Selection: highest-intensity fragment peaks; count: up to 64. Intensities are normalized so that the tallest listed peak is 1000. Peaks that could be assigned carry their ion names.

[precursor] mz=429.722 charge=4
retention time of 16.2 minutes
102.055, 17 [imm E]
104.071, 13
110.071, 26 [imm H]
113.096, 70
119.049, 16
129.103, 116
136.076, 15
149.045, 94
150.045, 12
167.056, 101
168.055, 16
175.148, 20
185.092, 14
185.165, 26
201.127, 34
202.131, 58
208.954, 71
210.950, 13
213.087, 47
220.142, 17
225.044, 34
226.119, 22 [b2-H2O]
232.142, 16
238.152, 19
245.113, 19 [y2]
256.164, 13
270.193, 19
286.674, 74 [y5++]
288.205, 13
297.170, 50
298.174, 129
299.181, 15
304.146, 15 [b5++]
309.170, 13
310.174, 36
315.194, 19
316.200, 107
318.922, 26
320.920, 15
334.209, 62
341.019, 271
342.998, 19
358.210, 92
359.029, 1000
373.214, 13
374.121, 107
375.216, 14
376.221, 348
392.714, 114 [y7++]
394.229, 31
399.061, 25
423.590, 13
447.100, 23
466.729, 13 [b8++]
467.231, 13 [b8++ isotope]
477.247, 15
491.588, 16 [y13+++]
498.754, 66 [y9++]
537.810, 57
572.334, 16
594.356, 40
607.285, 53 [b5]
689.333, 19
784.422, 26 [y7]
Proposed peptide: DKPEHIPDPDAKKPE 90%
Mods: none
Elemental formula: C75H118N20O26
Cleavages seen: 6 of 14
Species: Homo sapiens
Measured neutral mass: 1714.859 Da

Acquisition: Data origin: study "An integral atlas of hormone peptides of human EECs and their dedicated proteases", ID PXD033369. The specimen is from Homo sapiens. Recorded for this sample: genotype: wild type. No protease was used to prepare these peptides. The peptides were measured on Orbitrap Exploris 480.